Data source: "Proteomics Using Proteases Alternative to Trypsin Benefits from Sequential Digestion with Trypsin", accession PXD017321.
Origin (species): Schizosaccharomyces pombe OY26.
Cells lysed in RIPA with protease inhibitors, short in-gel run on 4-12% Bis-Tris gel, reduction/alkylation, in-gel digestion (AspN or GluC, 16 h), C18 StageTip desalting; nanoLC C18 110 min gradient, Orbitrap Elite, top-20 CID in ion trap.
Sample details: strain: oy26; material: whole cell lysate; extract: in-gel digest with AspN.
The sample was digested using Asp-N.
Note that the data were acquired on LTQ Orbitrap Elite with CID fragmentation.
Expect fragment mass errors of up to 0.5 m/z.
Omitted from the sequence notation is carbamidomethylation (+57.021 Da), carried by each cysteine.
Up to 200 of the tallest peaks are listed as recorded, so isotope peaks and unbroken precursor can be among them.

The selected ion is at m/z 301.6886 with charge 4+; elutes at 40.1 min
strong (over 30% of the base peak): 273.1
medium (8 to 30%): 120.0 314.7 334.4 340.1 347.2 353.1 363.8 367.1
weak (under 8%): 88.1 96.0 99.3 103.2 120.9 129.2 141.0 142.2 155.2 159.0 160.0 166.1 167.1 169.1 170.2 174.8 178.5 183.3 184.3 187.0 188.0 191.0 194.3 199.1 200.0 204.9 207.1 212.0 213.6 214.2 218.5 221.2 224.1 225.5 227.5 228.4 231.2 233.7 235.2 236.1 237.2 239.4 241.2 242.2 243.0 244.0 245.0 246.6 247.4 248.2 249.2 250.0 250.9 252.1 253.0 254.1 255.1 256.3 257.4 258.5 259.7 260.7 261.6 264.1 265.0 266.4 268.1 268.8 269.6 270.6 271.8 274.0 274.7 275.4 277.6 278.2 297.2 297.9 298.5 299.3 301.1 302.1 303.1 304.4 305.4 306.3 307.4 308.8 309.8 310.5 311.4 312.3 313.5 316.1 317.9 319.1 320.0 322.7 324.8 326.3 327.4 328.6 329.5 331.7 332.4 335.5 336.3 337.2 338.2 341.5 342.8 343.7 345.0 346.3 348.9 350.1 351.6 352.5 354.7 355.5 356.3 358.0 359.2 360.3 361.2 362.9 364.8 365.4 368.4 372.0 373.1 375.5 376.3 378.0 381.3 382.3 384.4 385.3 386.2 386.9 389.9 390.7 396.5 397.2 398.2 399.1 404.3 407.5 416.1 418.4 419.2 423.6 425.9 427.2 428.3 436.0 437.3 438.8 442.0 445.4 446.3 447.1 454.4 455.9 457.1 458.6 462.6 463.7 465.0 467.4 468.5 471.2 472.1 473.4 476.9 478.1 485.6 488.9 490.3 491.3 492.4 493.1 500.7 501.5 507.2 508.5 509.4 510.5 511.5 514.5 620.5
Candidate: DAKRLIGRKF
Match probability: 0.99
Formula: C54H94N18O13
Theoretical neutral mass: 1202.7248 Da
Intensity explained: 22%
Bond coverage: 4 of 9
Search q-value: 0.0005
Protein's organism: Schizosaccharomyces pombe
Precursor neutral mass: 1202.725 Da
Assigned peaks: imm(F) (120.0) | a(2) (159.0) | y(8)+++ or b(6)-H2O++ (340.1) | b(9)+++ (347.2) | y(9)+++ (363.8) | y(6)++ (367.1) | y(8)++ (509.4)